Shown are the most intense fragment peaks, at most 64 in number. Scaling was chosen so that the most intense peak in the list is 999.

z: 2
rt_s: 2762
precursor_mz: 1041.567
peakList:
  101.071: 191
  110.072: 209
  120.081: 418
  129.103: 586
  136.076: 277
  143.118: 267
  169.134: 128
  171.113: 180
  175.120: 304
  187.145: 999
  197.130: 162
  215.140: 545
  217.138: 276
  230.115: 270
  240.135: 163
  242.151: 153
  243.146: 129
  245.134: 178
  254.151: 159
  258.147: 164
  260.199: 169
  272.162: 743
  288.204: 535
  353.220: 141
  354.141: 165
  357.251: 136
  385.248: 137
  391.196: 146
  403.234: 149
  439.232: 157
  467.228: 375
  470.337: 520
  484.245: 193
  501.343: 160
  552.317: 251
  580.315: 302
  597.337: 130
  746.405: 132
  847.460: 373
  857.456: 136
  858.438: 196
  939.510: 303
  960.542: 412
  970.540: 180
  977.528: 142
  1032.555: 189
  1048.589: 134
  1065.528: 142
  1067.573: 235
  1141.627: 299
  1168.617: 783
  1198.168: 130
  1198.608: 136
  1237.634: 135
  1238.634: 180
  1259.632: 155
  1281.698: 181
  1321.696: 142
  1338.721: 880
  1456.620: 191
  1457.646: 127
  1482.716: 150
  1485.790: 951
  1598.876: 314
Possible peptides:
1) GAAGNLLFGITQGGFFKDLR, confident, 99%
Monoisotopic mass: 2081.1058 Da; Backbone bonds with an ion: 11 of 19; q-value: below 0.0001; Protein: Queuine tRNA-ribosyltransferase (tgt, Q72E53); Protein positions: 180-199; Precursor neutral mass: 2081.119 Da; Order taken from the database: G1-A2, A3-L6, G13-K17
Annotated peaks:
- 187.145: int IT-CO
- 1485.790: y13+
- 1338.721: y12+
- 1168.617: y10+
- 272.162: int GIT
- 215.140: int IT
- 288.204: y2+
- 120.081: immonium F
- 467.228: b6-NH3+
- 1598.876: y14+
- 175.120: y1+
- 939.510: y8+
- 580.315: b7-NH3+
- 230.115: int TQ
- 143.118: int GI-CO
- 1067.573: y9+
- 101.071: a2+
- 1032.555: prec-H2O++
- 1281.698: y11+
- 171.113: int GI
- 354.141: b5-NH3+
- 197.130: int IT-H2O
- 254.151: int GIT-H2O
- 403.234: y3+
- 1321.696: y12-NH3+
- 977.528: y18++
- 597.337: b7+

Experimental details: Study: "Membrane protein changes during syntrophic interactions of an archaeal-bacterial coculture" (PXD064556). Organisms in this study: Nitratidesulfovibrio vulgaris str. Hildenborough and Methanococcus maripaludis S2. Sample conditions: material: whole cells; medium: CCMA medium, anaerobic, 37 °C; time: stationary phase. Protein digestion was performed with trypsin. The measurements used Orbitrap Exploris 480 as the mass spectrometer and HCD for fragmentation.